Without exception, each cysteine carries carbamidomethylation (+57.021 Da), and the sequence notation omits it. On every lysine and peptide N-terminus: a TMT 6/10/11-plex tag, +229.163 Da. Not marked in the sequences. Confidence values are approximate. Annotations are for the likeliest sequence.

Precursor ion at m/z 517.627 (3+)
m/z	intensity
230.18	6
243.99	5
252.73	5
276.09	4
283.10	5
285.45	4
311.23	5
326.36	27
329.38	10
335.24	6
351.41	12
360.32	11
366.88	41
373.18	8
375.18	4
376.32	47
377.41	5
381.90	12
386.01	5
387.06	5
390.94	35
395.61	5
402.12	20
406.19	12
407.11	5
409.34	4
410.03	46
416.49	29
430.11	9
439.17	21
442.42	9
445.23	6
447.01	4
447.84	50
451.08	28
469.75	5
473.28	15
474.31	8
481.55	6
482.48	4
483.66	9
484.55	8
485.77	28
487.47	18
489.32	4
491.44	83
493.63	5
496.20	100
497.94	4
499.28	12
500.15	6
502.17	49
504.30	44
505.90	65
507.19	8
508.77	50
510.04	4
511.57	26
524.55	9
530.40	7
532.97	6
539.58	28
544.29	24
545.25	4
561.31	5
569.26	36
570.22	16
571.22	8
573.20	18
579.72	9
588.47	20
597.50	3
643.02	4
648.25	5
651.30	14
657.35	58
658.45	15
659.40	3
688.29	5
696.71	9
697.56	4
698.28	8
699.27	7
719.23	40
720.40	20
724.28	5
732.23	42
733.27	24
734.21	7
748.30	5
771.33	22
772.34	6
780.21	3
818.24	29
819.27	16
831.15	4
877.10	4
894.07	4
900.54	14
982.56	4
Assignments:
ion	m/z
y(3)²⁺	326.36
b(4)²⁺	329.38
y(1)	376.32
y(1) M+1	377.41
y(4)²⁺	390.94
b(2)	445.23
y(5)²⁺	447.84
y(2)	504.30
parent-H2O³⁺	511.57
b(7)²⁺	524.55
b(3)	544.29
b(3) M+1	545.25
b(8)²⁺	588.47
y(3)	651.30
b(4)	657.35
b(4) M+1	658.45
b(5)	771.33
b(5) M+1	772.34
b(6)	900.54
Match: SQVINEM[Oxidation]QK
Match probability: 99%
Mods: oxidation on M7
Chemical formula: C60[13C]8H117N15[15N]2O21S
Explained intensity: 27%
Backbone bonds with an ion: 7 of 8
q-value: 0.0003
Protein's organism: Homo sapiens
Observed mass: 1549.859 Da
Residues the ladder does not order: S1-Q2

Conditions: Sample source (organism): Homo sapiens. Recorded for this sample: run type: fraction series; material: hiPSC-derived pancreatic endocrine cells and adult pancreatic islets (mixed in TMT pool); extract: basic pH reversed-phase peptide fraction. The protein sample was treated with trypsin for digestion. Fragmentation by CID; spectra measured on Orbitrap Fusion. The fragment scans are low resolution (about ±0.5 m/z).